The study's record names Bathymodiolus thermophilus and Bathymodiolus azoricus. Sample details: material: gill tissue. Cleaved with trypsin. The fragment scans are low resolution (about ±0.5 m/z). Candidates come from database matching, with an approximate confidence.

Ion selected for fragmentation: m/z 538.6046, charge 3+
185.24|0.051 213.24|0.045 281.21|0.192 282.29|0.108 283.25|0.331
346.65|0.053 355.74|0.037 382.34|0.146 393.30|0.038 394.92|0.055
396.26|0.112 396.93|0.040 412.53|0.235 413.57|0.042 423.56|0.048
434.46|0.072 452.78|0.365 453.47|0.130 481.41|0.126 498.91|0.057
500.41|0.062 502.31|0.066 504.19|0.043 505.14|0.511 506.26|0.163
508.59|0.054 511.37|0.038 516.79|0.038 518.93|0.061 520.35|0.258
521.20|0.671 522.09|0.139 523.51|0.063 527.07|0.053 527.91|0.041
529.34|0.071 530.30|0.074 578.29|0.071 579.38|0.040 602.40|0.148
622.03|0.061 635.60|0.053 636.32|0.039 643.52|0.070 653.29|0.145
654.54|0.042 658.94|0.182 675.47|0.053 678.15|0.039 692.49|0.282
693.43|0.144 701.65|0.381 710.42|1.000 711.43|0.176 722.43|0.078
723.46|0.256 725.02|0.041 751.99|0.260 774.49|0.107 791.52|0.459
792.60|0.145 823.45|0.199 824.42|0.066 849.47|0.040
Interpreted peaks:
| m/z | ion |
|---|---|
| 653.29 | y5 |
| 710.42 | y6 |
| 355.74 | y6++ |
| 823.45 | y7 |
| 412.53 | y7++ |
| 518.93 | y9++ |
| 701.65 | y12++ |
| 213.24 | b2 |
| 578.29 | b5 |
| 791.52 | b7 |
| 396.26 | b7++ |
| 452.78 | b8++ |
| 481.41 | b9++ |
| 636.32 | y5-NH3 |
| 774.49 | b7-NH3 |
| 185.24 | a2 |
| 692.49 | b6 or y12-H2O++ |
| 711.43 | y6 M+1 |
| 792.60 | b7 M+1 |
| 824.42 | y7 M+1 |
Interpretation: VLYAMNVLGNDYNK 90%
Modifications: none | Molecular formula: C72H112N18O22S | Theoretical neutral mass: 1612.7919 Da | Mass error: +0.0 ppm | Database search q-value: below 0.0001 | Neutral mass: 1612.792 Da | Order not shown by the fragments: V1-L2, Y3-M5, N6-V7, N10-K14